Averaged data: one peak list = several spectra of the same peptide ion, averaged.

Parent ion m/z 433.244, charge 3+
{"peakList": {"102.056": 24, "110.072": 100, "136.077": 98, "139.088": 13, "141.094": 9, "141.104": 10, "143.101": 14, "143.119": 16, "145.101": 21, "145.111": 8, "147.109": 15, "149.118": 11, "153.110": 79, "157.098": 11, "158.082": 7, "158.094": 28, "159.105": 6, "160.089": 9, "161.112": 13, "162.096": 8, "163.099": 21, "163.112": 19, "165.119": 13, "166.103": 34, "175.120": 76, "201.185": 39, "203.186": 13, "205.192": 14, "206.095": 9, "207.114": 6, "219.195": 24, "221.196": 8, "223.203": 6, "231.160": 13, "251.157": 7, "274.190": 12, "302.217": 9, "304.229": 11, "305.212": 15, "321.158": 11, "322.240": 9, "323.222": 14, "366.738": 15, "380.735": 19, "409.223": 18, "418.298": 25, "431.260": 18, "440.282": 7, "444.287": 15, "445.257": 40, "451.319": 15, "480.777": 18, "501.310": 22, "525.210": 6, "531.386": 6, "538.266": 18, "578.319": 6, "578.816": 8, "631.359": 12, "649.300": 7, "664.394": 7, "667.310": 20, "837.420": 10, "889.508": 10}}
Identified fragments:
Imm-E: 102.056
Imm-Y: 136.077
y1-NH3: 158.094
y1: 175.120
b1^2: 231.160
b2-NH3^2: 251.157
intact tag: 305.212
y2-NH3: 321.158
b4^2: 380.735
y3: 409.223
b5^2: 445.257
b6^2: 480.777
b2-NH3: 501.310
y4: 538.266
y5-H2O: 649.300
y5: 667.310
y7: 837.420
b5: 889.508
First choice: [iTRAQ8plex]-RGIEEAYR
Probability correct: 0.99
Modifications: an iTRAQ 8-plex tag on the N-terminus; Matched intensity: 38%; Backbone bonds with an ion: 6 of 7; Stretches of unproven order: G2-I3

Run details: The sample is from Escherichia coli. Fragmentation was carried out by HCD.